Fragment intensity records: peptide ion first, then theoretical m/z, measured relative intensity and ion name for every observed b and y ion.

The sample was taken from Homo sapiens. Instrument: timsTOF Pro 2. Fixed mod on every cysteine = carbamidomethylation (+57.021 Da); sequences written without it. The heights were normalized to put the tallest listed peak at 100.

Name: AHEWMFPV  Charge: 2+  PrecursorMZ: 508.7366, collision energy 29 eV
	209.103; 100.00 b2
	215.139; 34.20 y2
	338.146; 98.68 b3
	524.225; 86.87 b4
	655.266; 55.27 b5
	802.334; 47.36 b6

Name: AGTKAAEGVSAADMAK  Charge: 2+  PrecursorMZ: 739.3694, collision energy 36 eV
	349.190; 35.72 y3
	358.208; 34.28 b4
	429.246; 71.44 b5
	464.217; 39.99 y4
	500.283; 44.29 b6
	535.254; 17.14 y5
	606.292; 100.00 y6
	629.325; 21.42 b7
	686.347; 41.43 b8
	693.324; 35.72 y7
	785.415; 28.56 b9
	792.392; 64.31 y8
	849.413; 14.28 y9
	1049.493; 58.59 y11
	1120.530; 38.57 y12
	1129.548; 14.28 b13
	1260.589; 14.28 b14

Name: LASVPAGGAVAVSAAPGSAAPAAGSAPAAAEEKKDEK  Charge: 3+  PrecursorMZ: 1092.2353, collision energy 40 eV
	653.362; 100.00 b8
	823.467; 73.68 b10
	894.504; 49.12 b11
	978.487; 35.08 y21++
	1027.013; 70.17 y22++
	1226.619; 87.70 y27++
	1404.212; 87.70 y32++
	1452.739; 43.85 y33++

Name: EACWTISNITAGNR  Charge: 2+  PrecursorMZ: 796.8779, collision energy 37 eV
	346.183; 48.07 y3
	361.118; 34.62 b3
	417.220; 58.64 y4
	518.268; 66.36 y5
	547.197; 25.00 b4
	631.352; 10.58 y6
	648.245; 50.00 b5
	745.395; 48.07 y7
	761.329; 23.07 b6
	832.427; 100.00 y8
	945.511; 31.74 y9
	962.404; 10.58 b8
	1046.559; 75.00 y10
	1075.488; 9.61 b9
	1232.638; 41.36 y11

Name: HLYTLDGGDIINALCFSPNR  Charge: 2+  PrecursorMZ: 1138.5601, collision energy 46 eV
	386.215; 30.88 y3
	414.214; 88.23 b3
	473.247; 83.84 y4
	620.315; 100.00 y5
	628.345; 76.46 b5
	743.372; 69.14 b6
	857.415; 32.35 b8
	893.430; 39.70 y7
	964.467; 16.17 y8
	1085.526; 35.30 b10
	1198.610; 33.81 b11
	1304.678; 30.88 y11
	1312.653; 14.71 b12
	1476.726; 33.81 y13
	1533.748; 70.61 y14
	1648.775; 14.71 y15

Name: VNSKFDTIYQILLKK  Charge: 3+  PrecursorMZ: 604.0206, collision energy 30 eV
	388.292; 16.66 y3
	429.246; 100.00 b4
	453.295; 40.92 y7++
	501.376; 16.66 y4
	614.460; 15.15 y5
	691.408; 63.62 y11++
	742.519; 33.33 y6
	792.389; 42.43 b7
	905.582; 46.97 y7

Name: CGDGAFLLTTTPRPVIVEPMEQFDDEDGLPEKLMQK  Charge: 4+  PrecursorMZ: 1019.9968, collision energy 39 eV
	333.086; 60.01 b3
	390.108; 41.26 b4
	406.212; 12.50 y3
	437.247; 98.73 y7++
	461.145; 71.24 b5
	522.299; 33.74 y9++
	608.213; 57.52 b6
	721.297; 30.00 b7
	834.381; 58.74 b8
	873.486; 39.99 y7
	964.501; 35.01 b18++
	1043.592; 12.50 y9
	1078.548; 27.49 b20++
	1143.069; 26.25 b21++
	1158.619; 38.75 y10
	1234.577; 13.75 b12
	1287.661; 15.00 y11
	1402.688; 60.01 y12
	1470.728; 12.50 y25++
	1517.694; 100.00 b27++

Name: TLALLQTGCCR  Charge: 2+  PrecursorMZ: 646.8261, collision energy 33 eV
	215.139; 91.02 b2
	286.176; 52.59 b3
	399.260; 80.76 b4
	495.180; 43.58 y3
	512.344; 80.76 b5
	552.202; 91.02 y4
	653.249; 55.13 y5
	781.308; 14.10 y6
	894.392; 98.73 y7
	1007.476; 100.00 y8
	1078.513; 48.71 y9